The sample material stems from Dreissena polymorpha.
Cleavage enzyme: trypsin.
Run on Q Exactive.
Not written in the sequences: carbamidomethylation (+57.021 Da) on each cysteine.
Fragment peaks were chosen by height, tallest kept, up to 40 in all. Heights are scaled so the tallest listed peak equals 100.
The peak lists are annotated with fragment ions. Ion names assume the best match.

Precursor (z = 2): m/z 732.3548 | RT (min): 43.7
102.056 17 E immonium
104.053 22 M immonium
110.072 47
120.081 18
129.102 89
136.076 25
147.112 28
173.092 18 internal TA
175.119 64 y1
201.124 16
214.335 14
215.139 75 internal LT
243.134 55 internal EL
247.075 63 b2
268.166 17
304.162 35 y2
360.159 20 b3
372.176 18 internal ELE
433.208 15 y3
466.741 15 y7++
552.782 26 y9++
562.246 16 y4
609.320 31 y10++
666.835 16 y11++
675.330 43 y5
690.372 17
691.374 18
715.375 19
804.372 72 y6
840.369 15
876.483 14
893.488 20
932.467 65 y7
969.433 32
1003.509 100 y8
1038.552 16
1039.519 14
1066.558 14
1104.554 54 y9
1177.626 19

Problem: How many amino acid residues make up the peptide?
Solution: A total of 12 residues.

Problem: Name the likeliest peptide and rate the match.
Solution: MDLTAKELEEER 0.99

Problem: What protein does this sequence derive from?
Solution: Malate dehydrogenase (DPMN_087877, A0A9D4QVX1), residues 313 to 324; number of other genes with the same peptide: 1.

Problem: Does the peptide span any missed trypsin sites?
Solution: The number of missed sites is 1: after K6.

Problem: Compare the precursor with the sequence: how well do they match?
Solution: By calculation the m/z is 732.3560, which means an error of -1.6 ppm.